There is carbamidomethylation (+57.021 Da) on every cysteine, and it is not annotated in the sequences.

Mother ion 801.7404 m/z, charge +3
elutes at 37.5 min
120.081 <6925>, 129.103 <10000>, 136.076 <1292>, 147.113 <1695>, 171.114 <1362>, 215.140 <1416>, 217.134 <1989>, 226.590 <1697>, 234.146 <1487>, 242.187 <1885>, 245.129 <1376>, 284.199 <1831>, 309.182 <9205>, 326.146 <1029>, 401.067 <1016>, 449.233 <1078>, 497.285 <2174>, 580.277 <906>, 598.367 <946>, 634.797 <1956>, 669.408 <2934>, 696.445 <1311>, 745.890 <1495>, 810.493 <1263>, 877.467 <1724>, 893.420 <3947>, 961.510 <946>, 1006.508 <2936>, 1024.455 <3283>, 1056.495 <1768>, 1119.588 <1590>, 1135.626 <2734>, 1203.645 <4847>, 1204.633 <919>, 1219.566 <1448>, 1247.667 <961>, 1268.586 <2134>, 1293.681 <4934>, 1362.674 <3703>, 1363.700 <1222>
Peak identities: 120.08 = F immonium, 129.10 = y1-H2O, 147.11 = y1, 242.19 = b2, 326.15 = int(PGGN), 449.23 = y4, 580.28 = y5, 634.80 = y11^2, 696.45 = b7, 810.49 = b9, 893.42 = y8, 1024.46 = y9, 1056.50 = b22-NH3^2, 1135.63 = b13, 1268.59 = y11
Putative peptide: KIGQVAVGGPGGNPFMGQQMSSQK (probable, 90%)
Formula: C102H167N31O32S2; Share of listed intensity explained: 43%; Backbone bonds with an ion: 9 of 23; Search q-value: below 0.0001; Observed mass: 2402.199 Da; Order not shown by the fragments: K1-I2, G3-V7, P10-N13, P14-F15, G17-Q19, S21-Q23

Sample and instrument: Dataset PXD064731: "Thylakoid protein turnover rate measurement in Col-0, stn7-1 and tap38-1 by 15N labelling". Sample: Arabidopsis thaliana. The sample: strain: Col-0; genotype: wild type; treatment: 15N metabolic labelling. Proteolysis: trypsin. Instrument and fragmentation method: Orbitrap Exploris 240, HCD.